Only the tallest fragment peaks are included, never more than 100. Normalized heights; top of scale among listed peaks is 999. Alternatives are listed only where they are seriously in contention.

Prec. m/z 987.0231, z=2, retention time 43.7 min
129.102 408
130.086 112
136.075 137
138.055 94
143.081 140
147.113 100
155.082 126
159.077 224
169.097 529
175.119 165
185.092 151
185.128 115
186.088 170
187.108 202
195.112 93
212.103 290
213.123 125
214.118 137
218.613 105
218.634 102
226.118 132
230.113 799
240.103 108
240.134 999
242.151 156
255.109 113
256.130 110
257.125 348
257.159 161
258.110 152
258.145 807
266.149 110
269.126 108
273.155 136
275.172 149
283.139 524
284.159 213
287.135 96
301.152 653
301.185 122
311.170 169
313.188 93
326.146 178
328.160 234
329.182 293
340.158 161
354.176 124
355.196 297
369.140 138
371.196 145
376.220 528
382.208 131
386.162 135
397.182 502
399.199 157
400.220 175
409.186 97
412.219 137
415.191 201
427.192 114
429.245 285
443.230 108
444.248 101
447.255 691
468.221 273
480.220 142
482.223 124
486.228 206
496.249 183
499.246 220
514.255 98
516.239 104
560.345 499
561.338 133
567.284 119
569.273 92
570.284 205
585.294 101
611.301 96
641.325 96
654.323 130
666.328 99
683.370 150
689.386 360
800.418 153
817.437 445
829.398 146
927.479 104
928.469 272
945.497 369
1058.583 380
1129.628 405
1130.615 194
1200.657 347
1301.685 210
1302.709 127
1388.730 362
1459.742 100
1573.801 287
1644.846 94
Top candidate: VSAAAGGASTAALQQEIATQK 0.99
Modifications: none
Molecular formula: C82H141N25O31
Calculated monoisotopic mass: 1972.0225 Da
Intensity explained: 66%
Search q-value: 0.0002
Observed mass: 1972.032 Da
Order not shown by the fragments: V1-S2
Peak labels:
- y1-H2O, 129.102
- y1-NH3, 130.086
- internal AA, 143.081
- y1, 147.113
- internal SA, 159.077
- b2-H2O, 169.097
- internal AL, 185.128
- internal AGG, 186.088
- b2, 187.108
- internal TQ-H2O, 212.103
- internal AAA, 214.118
- internal TQ, 230.113
- b3-H2O, 240.134
- internal LQ, 242.151
- internal QQ, 257.125
- y2-H2O, 257.159
- internal QE, 258.110
- b3, 258.145
- y2, 275.172
- internal ATQ-H2O, 283.139
- internal ATQ, 301.152
- a4, 301.185
- b4-H2O, 311.170
- internal ALQ, 313.188
- b4, 329.182
- y3, 376.220
- b5-H2O, 382.208
- b5, 400.220
- y4-H2O, 429.245
- y4, 447.255
- b7-H2O, 496.249
- b7, 514.255
- y5, 560.345
- b8-H2O, 567.284
- b8, 585.294
- b9-H2O, 654.323
- y6, 689.386
- y7-NH3, 800.418
- y7, 817.437
- y8-H2O, 927.479
- y8-NH3, 928.469
- y8, 945.497
- y9, 1058.583
- y10, 1129.628
- y11, 1200.657
- y12, 1301.685
- y13, 1388.730
- y16, 1573.801
- y17, 1644.846

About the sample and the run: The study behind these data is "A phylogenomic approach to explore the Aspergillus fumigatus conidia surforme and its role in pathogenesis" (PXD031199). Conditions of this sample: material: conidial surface peptides (trypsin shaving); medium: potato dextrose agar. Proteolysis: trypsin. MS used: Q Exactive HF.